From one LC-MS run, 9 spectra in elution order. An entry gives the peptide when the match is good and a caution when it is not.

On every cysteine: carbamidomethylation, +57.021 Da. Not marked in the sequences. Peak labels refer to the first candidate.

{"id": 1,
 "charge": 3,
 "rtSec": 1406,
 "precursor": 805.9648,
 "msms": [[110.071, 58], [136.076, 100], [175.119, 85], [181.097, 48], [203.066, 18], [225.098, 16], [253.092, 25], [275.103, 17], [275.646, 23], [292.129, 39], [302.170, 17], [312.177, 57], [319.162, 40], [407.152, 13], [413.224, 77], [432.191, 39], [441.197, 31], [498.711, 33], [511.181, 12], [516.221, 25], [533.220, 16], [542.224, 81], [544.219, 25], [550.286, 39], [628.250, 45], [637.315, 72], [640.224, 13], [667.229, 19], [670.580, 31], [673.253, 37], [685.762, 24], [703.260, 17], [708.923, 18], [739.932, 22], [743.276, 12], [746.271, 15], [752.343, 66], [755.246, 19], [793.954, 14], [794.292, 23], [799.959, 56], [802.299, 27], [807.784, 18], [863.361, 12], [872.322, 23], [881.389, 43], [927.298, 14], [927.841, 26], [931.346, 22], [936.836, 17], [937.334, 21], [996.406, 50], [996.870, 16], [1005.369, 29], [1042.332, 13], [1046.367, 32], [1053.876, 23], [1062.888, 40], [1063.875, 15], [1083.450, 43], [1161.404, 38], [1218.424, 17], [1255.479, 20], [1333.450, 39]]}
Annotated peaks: 110.071: imm. H, 136.076: imm. Y, 175.119: y(1), 203.066: DS internal, 225.098: SH internal, 253.092: DH internal, 275.103: b(2)-NH3, 275.646: y(4)^2+, 292.129: b(2), 312.177: y(2), 319.162: y(5)^2+, 407.152: b(3), 413.224: y(3), 432.191: y(7)-H2O^2+, 441.197: y(7)^2+, 498.711: y(8)^2+, 511.181: DHEE internal, 516.221: a(4), 533.220: y(9)-H2O^2+, 542.224: y(9)^2+, 544.219: b(4), 550.286: y(4), 628.250: y(11)^2+, 637.315: y(5), 667.229: b(11)^2+, 670.580: y(17)^3+, 673.253: b(5), 685.762: y(12)^2+, 708.923: y(18)^3+, 743.276: y(13)^2+, 752.343: y(6), 799.959: precursor-H2O^3+, 802.299: b(6), 807.784: y(14)^2+, 863.361: y(7)-H2O, 872.322: y(15)^2+, 881.389: y(7), 927.841: y(16)-H2O^2+, 931.346: b(7), 936.836: y(16)^2+, 937.334: y(16)^2+ M+1, 996.406: y(8), 996.870: y(17)-NH3^2+, 1005.369: y(17)^2+, 1046.367: b(8), 1053.876: y(18)-H2O^2+, 1062.888: y(18)^2+, 1083.450: y(9), 1161.404: b(9), 1218.424: b(10), 1255.479: y(11), 1333.450: b(11)
Top hit: YQDHEEEDDGDSDEDSHTHR
Chance of being right: 0.99

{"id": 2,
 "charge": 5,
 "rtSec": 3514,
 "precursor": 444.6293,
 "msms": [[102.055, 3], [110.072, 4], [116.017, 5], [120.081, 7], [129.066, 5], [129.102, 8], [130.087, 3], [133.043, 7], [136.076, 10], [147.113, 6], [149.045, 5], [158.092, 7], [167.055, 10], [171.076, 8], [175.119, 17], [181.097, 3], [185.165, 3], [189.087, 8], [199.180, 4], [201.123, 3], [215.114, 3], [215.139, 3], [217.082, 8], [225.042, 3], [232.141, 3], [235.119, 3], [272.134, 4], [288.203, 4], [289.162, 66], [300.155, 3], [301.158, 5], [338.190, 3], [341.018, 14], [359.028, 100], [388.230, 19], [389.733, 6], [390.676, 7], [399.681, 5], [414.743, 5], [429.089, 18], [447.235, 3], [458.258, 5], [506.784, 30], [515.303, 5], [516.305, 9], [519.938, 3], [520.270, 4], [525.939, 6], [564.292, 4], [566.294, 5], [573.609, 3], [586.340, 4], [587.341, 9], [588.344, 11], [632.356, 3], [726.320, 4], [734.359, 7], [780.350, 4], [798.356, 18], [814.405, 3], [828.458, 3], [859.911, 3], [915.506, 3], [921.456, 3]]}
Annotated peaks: 102.055: a(1), 110.072: imm. H, 133.043: imm. C(cam), 158.092: y(1)-NH3, 175.119: y(1), 215.114: y(2)-NH3, 215.139: a(2), 232.141: y(2), 272.134: y(3)-NH3, 289.162: y(3), 388.230: y(4), 390.676: b(6)-H2O^2+, 399.681: b(6)^2+, 520.270: b(13)^3+, 573.609: b(14)^3+, 734.359: b(6)-CH4SO, 780.350: b(6)-H2O, 798.356: b(6), 859.911: b(14)^2+
Top hit: EIM(+15.99)RHDPHKLVEGCLVGGR
Chance of being right: 0.90

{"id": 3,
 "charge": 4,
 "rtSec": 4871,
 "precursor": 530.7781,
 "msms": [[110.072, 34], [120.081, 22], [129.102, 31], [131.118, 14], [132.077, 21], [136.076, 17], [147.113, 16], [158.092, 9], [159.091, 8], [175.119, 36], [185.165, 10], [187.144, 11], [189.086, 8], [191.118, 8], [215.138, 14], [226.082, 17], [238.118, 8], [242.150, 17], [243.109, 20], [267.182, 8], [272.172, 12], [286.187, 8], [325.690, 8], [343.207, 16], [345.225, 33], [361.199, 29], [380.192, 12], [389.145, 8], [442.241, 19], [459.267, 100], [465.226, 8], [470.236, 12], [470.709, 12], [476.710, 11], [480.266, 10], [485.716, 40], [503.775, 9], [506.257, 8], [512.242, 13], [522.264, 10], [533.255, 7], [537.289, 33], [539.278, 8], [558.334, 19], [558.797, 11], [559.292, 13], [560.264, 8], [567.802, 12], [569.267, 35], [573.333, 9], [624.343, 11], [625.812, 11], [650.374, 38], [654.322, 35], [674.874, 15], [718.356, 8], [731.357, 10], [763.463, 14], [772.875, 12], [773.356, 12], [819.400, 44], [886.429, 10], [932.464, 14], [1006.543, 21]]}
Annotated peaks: 110.072: imm. H, 136.076: imm. Y, 158.092: y(1)-NH3, 175.119: y(1), 215.138: a(2), 345.225: y(3), 380.192: b(3), 442.241: y(4)-NH3, 459.267: y(4), 512.242: b(8)^2+, 558.334: y(5), 560.264: b(9)-H2O^2+, 569.267: b(9)^2+, 625.812: b(10)^2+, 654.322: b(11)^2+, 731.357: b(13)^2+, 772.875: b(14)-H2O^2+, 886.429: b(7)
Top hit: LEHTYELHNIGPGTVNGLR
Chance of being right: 0.99

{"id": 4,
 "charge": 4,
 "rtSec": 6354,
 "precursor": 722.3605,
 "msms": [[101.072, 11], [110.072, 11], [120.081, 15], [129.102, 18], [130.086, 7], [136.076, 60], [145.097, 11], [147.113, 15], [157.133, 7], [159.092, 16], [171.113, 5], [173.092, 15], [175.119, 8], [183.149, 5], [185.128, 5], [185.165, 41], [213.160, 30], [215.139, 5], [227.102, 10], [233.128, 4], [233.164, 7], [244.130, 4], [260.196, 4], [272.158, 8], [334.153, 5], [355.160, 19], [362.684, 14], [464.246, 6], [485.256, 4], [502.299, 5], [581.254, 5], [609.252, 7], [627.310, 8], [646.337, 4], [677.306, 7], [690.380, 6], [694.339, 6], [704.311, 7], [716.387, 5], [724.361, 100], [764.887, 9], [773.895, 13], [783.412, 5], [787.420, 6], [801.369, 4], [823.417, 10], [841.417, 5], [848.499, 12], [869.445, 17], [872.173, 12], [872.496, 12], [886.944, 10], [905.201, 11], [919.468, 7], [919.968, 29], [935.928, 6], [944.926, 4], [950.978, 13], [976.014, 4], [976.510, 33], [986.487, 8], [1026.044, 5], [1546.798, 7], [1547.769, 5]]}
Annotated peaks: 101.072: imm. Q, 110.072: imm. H, 120.081: imm. F, 136.076: imm. Y, 145.097: AT-CO internal, 159.092: imm. W, 173.092: AT internal, 175.119: y(1), 227.102: PE internal, 233.164: a(2), 355.160: PEQ internal, 362.684: y(6)^2+, 464.246: y(4), 627.310: y(5), 724.361: y(6), 764.887: b(13)-H2O^2+, 773.895: b(13)^2+, 823.417: y(7), 841.417: y(15)-NH3^2+, 886.944: b(15)^2+, 950.978: b(16)^2+, 986.487: y(8), 1546.798: b(13)
Top hit: FIWTNHKFNVSATPEQYVPYSTTR
Chance of being right: 0.90

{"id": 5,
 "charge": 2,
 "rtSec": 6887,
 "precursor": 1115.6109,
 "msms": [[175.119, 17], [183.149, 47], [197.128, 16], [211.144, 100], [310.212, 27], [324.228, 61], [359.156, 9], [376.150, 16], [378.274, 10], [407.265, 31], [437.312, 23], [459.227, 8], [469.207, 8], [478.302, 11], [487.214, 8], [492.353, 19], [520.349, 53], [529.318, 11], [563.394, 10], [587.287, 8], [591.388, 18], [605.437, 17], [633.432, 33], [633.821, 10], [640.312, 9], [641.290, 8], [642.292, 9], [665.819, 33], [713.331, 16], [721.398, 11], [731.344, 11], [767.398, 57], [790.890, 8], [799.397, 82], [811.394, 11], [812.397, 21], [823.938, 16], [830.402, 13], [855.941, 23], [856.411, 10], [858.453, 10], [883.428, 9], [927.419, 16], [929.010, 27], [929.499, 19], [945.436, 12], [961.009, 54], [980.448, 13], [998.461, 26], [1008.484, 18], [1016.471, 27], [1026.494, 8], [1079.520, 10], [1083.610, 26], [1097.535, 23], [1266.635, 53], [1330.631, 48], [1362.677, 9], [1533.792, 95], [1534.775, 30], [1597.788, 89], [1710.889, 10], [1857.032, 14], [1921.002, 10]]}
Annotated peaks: 175.119: y(1), 183.149: a(2), 197.128: PV internal, 211.144: b(2), 310.212: b(3), 324.228: PIL internal, 407.265: b(4), 478.302: PILPG internal, 492.353: a(5), 520.349: b(5), 591.388: PILPGL internal, 605.437: a(6), 633.432: b(6), 633.821: y(11)-CH4SO^2+, 665.819: y(11)^2+, 721.398: y(6), 767.398: y(14)-CH4SO^2+, 790.890: y(14)-NH3^2+, 799.397: y(14)^2+, 823.938: y(15)-CH4SO^2+, 855.941: y(15)^2+, 858.453: y(7), 929.010: y(17)-CH4SO^2+, 961.009: y(17)^2+, 1083.610: precursor-CH4SO^2+, 1266.635: y(11)-CH4SO, 1330.631: y(11), 1533.792: y(14)-CH4SO, 1597.788: y(14), 1921.002: y(17)
Top hit: IPVPILPGLPM(+15.99)NNHGNYIVR
Chance of being right: 0.90

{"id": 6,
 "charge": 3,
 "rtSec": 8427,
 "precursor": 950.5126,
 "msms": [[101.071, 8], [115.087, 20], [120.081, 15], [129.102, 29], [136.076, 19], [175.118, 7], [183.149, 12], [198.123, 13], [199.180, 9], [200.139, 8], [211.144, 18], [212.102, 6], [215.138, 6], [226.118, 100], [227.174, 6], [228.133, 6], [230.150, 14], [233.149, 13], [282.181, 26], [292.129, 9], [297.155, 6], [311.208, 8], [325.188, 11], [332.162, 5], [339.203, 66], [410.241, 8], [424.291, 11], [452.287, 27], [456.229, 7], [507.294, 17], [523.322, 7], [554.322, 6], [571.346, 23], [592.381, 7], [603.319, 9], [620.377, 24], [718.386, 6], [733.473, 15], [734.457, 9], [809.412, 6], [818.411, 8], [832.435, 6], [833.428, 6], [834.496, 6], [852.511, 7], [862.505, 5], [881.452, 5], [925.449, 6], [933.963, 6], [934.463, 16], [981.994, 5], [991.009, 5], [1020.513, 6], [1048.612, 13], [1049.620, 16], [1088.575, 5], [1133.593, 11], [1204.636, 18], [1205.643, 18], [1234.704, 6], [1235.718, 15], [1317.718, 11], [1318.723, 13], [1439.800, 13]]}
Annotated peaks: 101.071: imm. Q, 120.081: imm. F, 215.138: y(2)-H2O, 230.150: b(2), 233.149: y(2), 282.181: PLA internal, 297.155: APQ internal, 325.188: PNL internal, 332.162: AIM(+15.99) internal, 339.203: PQL internal, 410.241: LAPQ internal, 452.287: PQLI internal, 456.229: PNLM internal, 507.294: PLAPQ internal, 554.322: b(5), 571.346: y(5), 620.377: PLAPQL internal, 818.411: b(15)-NH3^2+, 832.435: b(7), 834.496: y(8)-H2O, 852.511: y(8), 933.963: b(17)-H2O^2+, 934.463: b(17)-NH3^2+, 991.009: b(18)-NH3^2+, 1020.513: b(9), 1049.620: y(10)-NH3, 1133.593: b(10), 1204.636: b(11), 1205.643: b(11) M+1, 1317.718: b(12), 1318.723: b(12) M+1
Top hit: TKPNLMFSTLAIM(+15.99)STMTLPLAPQLIT
Chance of being right: 0.45
Could also be: TKPNLMFSTLAIMSTM(+15.99)TLPLAPQLIT, probability 0.40
The doubt is over which residue is modified.
Apparently also in the isolation window: GLYQGFSVSVQGIIIYR/2 at m/z 950.52, with 175.118: y(1), 734.457: y(6), 862.505: y(7), 1048.612: y(9), 1234.704: y(11)

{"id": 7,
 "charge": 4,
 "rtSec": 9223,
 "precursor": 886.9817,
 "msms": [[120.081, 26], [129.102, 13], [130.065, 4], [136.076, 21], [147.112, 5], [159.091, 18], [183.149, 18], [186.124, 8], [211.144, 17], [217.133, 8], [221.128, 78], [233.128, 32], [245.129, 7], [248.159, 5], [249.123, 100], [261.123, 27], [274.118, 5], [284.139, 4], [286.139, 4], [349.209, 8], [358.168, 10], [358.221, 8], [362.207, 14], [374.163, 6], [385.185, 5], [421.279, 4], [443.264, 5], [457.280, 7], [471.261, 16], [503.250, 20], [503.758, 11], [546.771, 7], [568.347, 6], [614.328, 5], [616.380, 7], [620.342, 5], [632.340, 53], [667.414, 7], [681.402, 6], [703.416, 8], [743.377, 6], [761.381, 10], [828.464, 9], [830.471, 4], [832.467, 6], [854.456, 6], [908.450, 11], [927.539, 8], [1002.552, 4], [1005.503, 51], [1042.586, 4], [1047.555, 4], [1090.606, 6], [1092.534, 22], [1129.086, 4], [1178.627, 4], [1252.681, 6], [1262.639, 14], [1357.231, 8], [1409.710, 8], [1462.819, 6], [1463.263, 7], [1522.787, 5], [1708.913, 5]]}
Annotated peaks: 120.081: imm. F, 129.102: y(1)-H2O, 136.076: imm. Y, 147.112: y(1), 159.091: imm. W, 183.149: IP-CO internal, 186.124: GK internal, 211.144: IP internal, 217.133: PF-CO internal, 221.128: a(2), 233.128: PY-CO internal, 245.129: PF internal, 248.159: y(2), 249.123: b(2), 261.123: PY internal, 274.118: SW internal, 284.139: PW internal, 349.209: y(3), 362.207: b(3), 385.185: PWT internal, 421.279: PLPL internal, 457.280: PLFV internal, 471.261: IPYP internal, 503.250: y(8)^2+, 546.771: y(9)^2+, 568.347: PLPLF internal, 614.328: y(5)-H2O, 620.342: PLFVY internal, 632.340: y(5), 667.414: PLPLFV internal, 743.377: y(6)-H2O, 761.381: y(6), 832.467: b(7), 854.456: y(15)^2+, 908.450: y(7), 1005.503: y(8), 1042.586: b(9), 1047.555: y(18)^2+, 1092.534: y(9), 1129.086: y(19)^2+, 1178.627: y(20)^2+, 1262.639: y(11), 1357.231: y(23)^2+, 1409.710: y(12), 1522.787: y(13)
Top hit: TFIPYPLPLFVYSWIGKLFGLSPFEPWTTK
Chance of being right: 0.99

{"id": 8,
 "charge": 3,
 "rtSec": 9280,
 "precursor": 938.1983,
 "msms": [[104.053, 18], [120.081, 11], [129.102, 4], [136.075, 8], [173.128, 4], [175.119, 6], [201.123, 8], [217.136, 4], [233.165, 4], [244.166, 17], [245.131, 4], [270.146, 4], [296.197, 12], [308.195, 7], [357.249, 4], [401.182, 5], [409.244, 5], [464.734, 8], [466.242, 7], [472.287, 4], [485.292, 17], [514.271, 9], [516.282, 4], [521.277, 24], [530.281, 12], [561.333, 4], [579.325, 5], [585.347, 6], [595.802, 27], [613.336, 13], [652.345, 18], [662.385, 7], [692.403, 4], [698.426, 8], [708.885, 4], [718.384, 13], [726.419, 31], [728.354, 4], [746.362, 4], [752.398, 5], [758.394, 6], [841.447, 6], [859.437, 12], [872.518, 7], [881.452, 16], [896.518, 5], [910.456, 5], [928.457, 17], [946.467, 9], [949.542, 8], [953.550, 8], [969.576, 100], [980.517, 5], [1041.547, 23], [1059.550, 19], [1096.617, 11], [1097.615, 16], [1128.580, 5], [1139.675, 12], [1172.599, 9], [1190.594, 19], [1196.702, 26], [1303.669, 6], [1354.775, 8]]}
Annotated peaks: 104.053: imm. M, 120.081: imm. F, 129.102: y(1)-H2O, 173.128: IS-CO internal, 201.123: IS internal, 217.136: ML-CO internal, 244.166: y(2), 245.131: ML internal, 270.146: b(3), 308.195: LPP internal, 357.249: y(3), 401.182: b(4), 409.244: PPLT internal, 485.292: y(9)^2+, 514.271: b(5), 516.282: PLTGF internal, 561.333: y(5), 613.336: PPLTGF internal, 662.385: y(6), 728.354: b(7)-H2O, 746.362: b(7), 841.447: b(8)-H2O, 859.437: b(8), 872.518: y(8), 928.457: b(9)-H2O, 946.467: b(9), 969.576: y(9), 1041.547: b(10)-H2O, 1059.550: b(10), 1139.675: y(11), 1172.599: b(11)-H2O, 1190.594: b(11), 1196.702: y(12), 1303.669: b(12)
Top hit: TPAMLTMISLMLLSLGGLPPLTGFLPK
Chance of being right: 0.98

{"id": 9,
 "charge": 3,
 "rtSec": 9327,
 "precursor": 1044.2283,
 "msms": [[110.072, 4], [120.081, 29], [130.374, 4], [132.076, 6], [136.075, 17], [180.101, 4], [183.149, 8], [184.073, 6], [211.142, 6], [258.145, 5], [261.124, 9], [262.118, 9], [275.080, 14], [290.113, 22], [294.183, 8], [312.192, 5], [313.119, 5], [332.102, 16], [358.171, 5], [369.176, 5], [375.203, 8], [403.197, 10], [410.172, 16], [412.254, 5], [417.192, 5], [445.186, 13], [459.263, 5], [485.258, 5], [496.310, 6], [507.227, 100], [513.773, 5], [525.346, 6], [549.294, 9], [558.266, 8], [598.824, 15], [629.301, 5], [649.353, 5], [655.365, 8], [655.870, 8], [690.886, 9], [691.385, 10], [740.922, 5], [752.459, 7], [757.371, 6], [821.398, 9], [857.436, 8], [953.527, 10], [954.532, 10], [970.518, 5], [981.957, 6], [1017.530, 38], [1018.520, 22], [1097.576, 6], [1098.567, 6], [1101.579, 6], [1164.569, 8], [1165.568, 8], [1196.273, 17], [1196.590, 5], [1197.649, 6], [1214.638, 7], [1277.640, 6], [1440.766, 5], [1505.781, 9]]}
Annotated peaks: 120.081: imm. F, 258.145: y(2)-H2O, 262.118: FGG internal, 275.080: b(2), 332.102: b(3), 369.176: PVGD internal, 375.203: AVFG internal, 417.192: a(4), 445.186: b(4), 558.266: b(5), 629.301: b(6), 649.353: y(5), 757.371: b(8), 821.398: y(7), 953.527: y(9)-CH4SO, 954.532: y(9)-CH4SO M+1, 1017.530: y(9), 1097.576: b(12), 1164.569: y(10), 1165.568: y(10) M+1, 1277.640: y(11), 1440.766: y(14)-CH4SO
Top hit: NCGLIAGAVIGAVLAVFGGILM(+15.99)PVGDM(+15.99)LIEK
Chance of being right: 0.90

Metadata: The sample analysed here came from Mus musculus. Experimental condition: genotype: wild type; material: heart; extract: integral membrane fraction (carbonate-extracted); time: adult. Protease: trypsin.